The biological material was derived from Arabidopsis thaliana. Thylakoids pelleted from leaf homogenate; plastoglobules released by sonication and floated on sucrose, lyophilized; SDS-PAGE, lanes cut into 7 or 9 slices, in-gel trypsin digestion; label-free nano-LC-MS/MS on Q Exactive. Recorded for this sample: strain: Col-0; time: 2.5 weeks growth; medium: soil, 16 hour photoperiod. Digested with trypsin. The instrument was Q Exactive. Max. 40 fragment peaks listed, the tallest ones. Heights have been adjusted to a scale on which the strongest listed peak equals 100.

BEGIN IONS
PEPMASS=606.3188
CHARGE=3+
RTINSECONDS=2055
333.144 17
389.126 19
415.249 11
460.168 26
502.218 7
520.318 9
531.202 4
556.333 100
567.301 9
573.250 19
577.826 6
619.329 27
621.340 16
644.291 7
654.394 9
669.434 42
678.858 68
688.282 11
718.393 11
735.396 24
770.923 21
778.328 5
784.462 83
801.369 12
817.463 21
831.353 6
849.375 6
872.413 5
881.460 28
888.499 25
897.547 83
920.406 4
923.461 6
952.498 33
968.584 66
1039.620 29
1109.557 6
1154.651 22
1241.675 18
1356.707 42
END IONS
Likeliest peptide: EFAIDSDAALDLPSKPK (confidence 0.99)
PTMs: none; Chemical formula: C81H129N19O28; Calculated mass: 1815.9254 Da; Precursor error: +5.0 ppm; Explained intensity: 57%; Bond coverage: 10 of 16; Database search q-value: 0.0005; Neutral mass: 1815.935 Da
Matched peaks: 520.318 [y10(2+)] | 577.826 [y11(2+)] | 621.340 [y12(2+)] | 669.434 [y6] | 678.858 [y13(2+)] | 735.396 [y14(2+)] | 770.923 [y15(2+)] | 778.328 [b7] | 784.462 [y7] | 831.353 [b8-18] | 849.375 [b8] | 897.547 [y8] | 920.406 [b9] | 968.584 [y9] | 1039.620 [y10] | 1154.651 [y11] | 1241.675 [y12] | 1356.707 [y13]